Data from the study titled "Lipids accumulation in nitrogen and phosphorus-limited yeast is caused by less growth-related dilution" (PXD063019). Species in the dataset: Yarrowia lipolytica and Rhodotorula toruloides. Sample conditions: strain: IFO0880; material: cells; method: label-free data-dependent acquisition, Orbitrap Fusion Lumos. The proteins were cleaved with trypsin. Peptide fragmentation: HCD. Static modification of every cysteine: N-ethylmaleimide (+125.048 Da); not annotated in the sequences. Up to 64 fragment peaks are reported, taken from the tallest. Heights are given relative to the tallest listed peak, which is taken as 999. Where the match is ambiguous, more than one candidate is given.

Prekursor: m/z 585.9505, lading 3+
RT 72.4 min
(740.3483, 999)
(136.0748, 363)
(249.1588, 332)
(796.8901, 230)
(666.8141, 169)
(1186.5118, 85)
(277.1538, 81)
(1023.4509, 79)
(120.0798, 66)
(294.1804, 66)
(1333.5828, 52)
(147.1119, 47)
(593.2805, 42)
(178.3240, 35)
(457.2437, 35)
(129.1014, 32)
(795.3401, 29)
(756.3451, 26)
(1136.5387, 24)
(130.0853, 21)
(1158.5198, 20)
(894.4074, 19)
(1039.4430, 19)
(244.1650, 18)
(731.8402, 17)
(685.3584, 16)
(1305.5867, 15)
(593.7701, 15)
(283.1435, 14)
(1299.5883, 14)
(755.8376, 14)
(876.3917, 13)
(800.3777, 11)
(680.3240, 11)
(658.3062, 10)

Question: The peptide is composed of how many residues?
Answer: The peptide has 13 residues.

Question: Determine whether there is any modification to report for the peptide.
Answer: No reportable modification.

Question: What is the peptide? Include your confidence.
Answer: YLFFNRDDVEYFK
Reliability: secure, 99%

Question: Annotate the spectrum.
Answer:
y1: 147.1119
y2: 294.1804
y3: 457.2437
y5: 685.3584
y6: 800.3777
y9++: 593.2805
y10++: 666.8141
y11++: 740.3483
y12++: 796.8901
b2: 277.1538
b10: 1299.5883
b11++: 731.8402
y1-H2O: 129.1014
y1-NH3: 130.0853
y10-NH3++: 658.3062
a2: 249.1588
F immonium: 120.0798
Y immonium: 136.0748

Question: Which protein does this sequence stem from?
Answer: BY PROTMAP: gi|342320593|gb|EGU12533.1| Ribosome biogenesis protein tsr1 [Rhodotorula glutinis ATCC 204091] (FGENESH: predicted gene_12.9, A0A0K3CM15, Rhodotorula toruloides), residues 1186 to 1198 (not unique: other genes encoding it, 2).

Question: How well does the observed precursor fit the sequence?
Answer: Compared with the calculated m/z (585.9508), the error amounts to -0.4 ppm.